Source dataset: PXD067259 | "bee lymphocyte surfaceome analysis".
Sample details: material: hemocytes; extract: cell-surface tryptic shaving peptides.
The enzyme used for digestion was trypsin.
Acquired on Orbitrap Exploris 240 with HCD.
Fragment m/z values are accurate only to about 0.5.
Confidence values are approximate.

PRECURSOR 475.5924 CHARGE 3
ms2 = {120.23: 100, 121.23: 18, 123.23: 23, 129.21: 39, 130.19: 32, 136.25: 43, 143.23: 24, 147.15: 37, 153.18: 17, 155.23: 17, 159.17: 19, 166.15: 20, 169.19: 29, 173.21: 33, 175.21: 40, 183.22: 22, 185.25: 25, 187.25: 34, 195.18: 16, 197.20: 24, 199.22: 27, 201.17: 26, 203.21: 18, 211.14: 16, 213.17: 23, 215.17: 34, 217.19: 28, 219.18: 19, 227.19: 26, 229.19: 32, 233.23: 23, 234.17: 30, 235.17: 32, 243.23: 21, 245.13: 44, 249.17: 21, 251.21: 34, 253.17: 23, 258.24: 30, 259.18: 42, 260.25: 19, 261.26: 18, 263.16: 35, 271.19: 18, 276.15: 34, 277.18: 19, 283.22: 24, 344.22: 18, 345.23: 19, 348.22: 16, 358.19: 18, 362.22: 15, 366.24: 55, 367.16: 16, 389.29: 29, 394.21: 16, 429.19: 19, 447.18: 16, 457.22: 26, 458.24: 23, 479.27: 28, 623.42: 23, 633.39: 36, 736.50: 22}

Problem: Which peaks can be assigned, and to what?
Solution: y1 at 147.15 | y2 at 276.15 | y3 at 389.29 | y3^2 at 195.18 | y5 at 633.39 | b2 at 251.21 | b3 at 366.24 | b4 at 479.27 | y1-18 at 129.21 | b2-18 at 233.23 | b3-18 at 348.22 | b3+i at 367.16

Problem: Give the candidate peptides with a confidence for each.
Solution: LHDLLSIDEIEK (prob. 99%)

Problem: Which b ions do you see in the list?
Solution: b2, b3 and b4.

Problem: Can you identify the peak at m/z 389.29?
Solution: m/z: 389.29 | Ion: y3 | Description: the last 3 residues (IEK), charge 1+